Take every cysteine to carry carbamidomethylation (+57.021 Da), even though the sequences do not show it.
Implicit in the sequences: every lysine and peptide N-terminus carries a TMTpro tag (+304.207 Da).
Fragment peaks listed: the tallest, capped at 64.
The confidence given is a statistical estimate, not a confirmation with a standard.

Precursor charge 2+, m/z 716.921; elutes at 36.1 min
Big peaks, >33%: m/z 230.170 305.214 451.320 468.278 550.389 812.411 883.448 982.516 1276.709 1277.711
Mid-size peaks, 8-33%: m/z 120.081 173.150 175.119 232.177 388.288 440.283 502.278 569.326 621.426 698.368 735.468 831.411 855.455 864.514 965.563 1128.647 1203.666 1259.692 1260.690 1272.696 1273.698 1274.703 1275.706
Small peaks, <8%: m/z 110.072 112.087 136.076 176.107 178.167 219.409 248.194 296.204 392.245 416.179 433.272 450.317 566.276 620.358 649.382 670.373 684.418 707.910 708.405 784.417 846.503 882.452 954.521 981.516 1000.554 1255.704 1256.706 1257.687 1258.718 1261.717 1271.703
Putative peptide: YTENAVK (0.99)
Modified residues: only the fixed ones
Chemical formula: C52[13C]14H107N11[15N]4O19
Calculated mass: 1431.8219 Da
Matched intensity: 52%
Backbone bonds with an ion: 6 of 6
Measured neutral mass: 1431.827 Da
Explained peaks: Imm-Y (136.076), tag ion (305.214), int(TENA) (416.179), a1 (440.283), y1 (451.320), b1 (468.278), y2 (550.389), b2 (569.326), y3 (621.426), a3 (670.373), b3 (698.368), parent-H2O(2+) (707.910), parent-NH3(2+) (708.405), y4 (735.468), a4 (784.417), b4 (812.411), y5-H2O (846.503), a5 (855.455), y5 (864.514), b5 (883.448), a6 (954.521), y6 (965.563), b6 (982.516)

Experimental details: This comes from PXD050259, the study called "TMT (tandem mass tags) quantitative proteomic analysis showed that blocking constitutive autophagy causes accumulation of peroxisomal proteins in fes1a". Species sampled: Arabidopsis thaliana. Conditions of this sample: material: seedlings; medium: MS solid medium. Proteins were digested with trypsin. Setup: Q Exactive HF, HCD.